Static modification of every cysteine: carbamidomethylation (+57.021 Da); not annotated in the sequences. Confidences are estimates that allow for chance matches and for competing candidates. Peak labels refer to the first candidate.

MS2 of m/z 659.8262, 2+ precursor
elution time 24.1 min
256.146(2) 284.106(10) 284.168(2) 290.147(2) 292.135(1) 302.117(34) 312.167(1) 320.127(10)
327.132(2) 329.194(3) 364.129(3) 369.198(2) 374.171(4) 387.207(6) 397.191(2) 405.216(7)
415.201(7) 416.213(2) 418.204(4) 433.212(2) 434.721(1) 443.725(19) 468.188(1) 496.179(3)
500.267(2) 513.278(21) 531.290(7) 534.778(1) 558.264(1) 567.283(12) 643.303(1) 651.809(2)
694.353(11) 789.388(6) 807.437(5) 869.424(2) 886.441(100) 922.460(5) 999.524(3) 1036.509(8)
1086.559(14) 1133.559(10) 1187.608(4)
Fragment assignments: 292.135 [a3], 302.117 [b3-H2O], 312.167 [y3-NH3], 320.127 [b3], 329.194 [y3], 374.171 [int(PEF)], 405.216 [a4], 415.201 [b4-H2O], 433.212 [b4], 434.721 [y8-H2O 2+], 443.725 [y8 2+], 500.267 [y9 2+], 513.278 [y5], 534.778 [y10-H2O 2+], 789.388 [y7], 869.424 [y8-NH3], 886.441 [y8], 999.524 [y9], 1086.559 [y10], 1187.608 [y11]
Plausible peptides: {"MTSLPEFPSPGR": "very strong"}
Calculated mass: 1317.6387 Da
Precursor error: -0.7 ppm
Explained intensity: 70%
Cleavages seen: 7 of 11
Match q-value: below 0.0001
Measured neutral mass: 1317.638 Da
Likely also present: WPNDLYLQDR (2+), giving 290.147 [y2], 418.204 [y3], 531.290 [y4], 694.353 [y5], 807.437 [y6], 922.460 [y7], 1036.509 [y8], 1133.559 [y9]

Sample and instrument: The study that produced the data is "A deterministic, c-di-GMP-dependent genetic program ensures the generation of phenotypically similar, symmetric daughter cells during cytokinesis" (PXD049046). The biological source of the sample is Myxococcus xanthus. Cells with biotin 100 µM and cephalexin 35 µg/ml for 4 h; RIPA lysis, streptavidin bead enrichment, on-bead trypsin digest, C18 desalting; nanoLC C18 40 min gradient, Orbitrap Exploris 480, data-dependent acquisition. Proteins were cut into peptides with trypsin. Instrument: Orbitrap Exploris 480 (fragmentation by HCD).